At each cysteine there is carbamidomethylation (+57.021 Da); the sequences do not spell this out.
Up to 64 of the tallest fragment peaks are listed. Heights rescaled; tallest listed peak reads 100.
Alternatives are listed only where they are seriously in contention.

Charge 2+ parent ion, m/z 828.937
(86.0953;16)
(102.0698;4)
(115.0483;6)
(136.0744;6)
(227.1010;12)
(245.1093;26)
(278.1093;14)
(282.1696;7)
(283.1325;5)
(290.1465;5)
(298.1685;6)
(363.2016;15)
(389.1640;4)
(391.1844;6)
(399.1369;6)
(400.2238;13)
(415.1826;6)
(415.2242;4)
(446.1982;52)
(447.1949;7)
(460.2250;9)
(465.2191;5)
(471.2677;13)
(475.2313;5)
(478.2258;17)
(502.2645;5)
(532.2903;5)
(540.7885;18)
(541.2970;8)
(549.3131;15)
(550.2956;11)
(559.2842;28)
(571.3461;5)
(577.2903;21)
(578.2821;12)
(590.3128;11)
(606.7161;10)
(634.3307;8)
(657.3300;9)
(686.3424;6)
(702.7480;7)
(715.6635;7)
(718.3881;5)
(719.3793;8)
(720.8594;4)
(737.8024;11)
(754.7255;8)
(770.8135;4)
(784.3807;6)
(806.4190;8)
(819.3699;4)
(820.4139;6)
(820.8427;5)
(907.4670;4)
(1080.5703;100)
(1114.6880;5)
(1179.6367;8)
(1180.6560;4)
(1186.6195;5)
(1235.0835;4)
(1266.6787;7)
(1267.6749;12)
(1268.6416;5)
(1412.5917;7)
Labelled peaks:
86.0953 immonium L/I
115.0483 int GG
136.0744 immonium Y
278.1093 b3+
400.2238 y3+
460.2250 b5-H2O+
471.2677 y4+
478.2258 b5+
532.2903 y10-NH3++
540.7885 y10++
559.2842 b6-H2O+
577.2903 b6+
590.3128 y11++
784.3807 b8-H2O+
820.4139 precursor-NH3++
1080.5703 y10+
1179.6367 y11+
1186.6195 b12+
1266.6787 y12+
Top hit: YGGISVPQAVDVAPQR (probable, 90%)
Modifications: none; Elemental formula: C73H117N21O23; Monoisotopic mass: 1655.8631 Da; Intensity explained: 45%; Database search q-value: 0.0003; Source protein: Small ribosomal subunit protein uS7 (rps7, I3R1G8); Organism: Haloferax mediterranei; Order not shown by the fragments: Y1-G3, P7-V12, P14-R16

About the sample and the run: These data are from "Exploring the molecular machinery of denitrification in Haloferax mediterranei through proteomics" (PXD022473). Organism of origin: Haloferax mediterranei ATCC 33500. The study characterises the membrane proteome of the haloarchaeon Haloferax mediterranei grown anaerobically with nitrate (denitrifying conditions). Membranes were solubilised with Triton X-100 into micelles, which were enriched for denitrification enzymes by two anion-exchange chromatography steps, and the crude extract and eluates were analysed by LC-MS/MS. Recorded for this sample: strain: R-4 (ATCC 33500); material: membrane fraction (detergent micelles); genotype: wild type; treatment: anaerobic with 50 mM nitrate (denitrifying); time: 6 days anaerobic incubation; medium: 20% salt water with 0.5% yeast extract; extract: Triton X-100 solubilised membrane proteins; method: reversed-phase peptide LC, positive ESI QTOF, Auto MS/MS. The digestion used trypsin. Fragmentation | CID.